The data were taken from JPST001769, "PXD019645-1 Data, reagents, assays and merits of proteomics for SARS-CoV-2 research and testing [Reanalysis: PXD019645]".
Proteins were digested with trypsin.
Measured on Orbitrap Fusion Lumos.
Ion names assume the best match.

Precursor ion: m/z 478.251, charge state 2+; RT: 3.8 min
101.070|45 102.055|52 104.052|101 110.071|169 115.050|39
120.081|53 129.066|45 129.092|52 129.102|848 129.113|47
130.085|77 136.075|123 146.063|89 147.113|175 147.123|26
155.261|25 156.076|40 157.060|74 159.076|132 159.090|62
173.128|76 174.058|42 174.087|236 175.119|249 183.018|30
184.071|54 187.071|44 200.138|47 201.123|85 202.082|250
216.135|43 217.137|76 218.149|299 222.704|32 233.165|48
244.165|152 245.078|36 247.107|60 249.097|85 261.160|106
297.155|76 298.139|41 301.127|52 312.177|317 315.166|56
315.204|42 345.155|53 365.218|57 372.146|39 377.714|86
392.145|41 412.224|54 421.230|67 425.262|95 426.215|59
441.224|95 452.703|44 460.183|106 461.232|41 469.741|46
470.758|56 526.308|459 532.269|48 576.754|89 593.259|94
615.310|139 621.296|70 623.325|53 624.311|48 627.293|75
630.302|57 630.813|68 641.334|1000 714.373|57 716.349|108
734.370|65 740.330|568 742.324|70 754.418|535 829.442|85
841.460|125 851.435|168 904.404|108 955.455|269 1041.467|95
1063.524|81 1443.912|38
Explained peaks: 110.07: imm H, 129.11: imm R, 174.09: a2, 175.12: y1, 184.07: b2-18, 202.08: b2, 297.16: b3-18, 298.14: b3-17, 312.18: y2, 315.17: b3, 377.71: y6^2, 412.22: y7-18^2, 421.23: y7^2, 425.26: y3, 469.74: p-17^2, 526.31: y4, 623.33: y5-18, 624.31: y5-17, 627.29: b6-17, 641.33: y5, 754.42: y6, 841.46: y7
Putative IDs:
* NSLDTIHR - 99%
Modified residues: none
Monoisotopic mass: 954.4883 Da
Bond coverage: 7 of 7
Neutral mass: 954.487 Da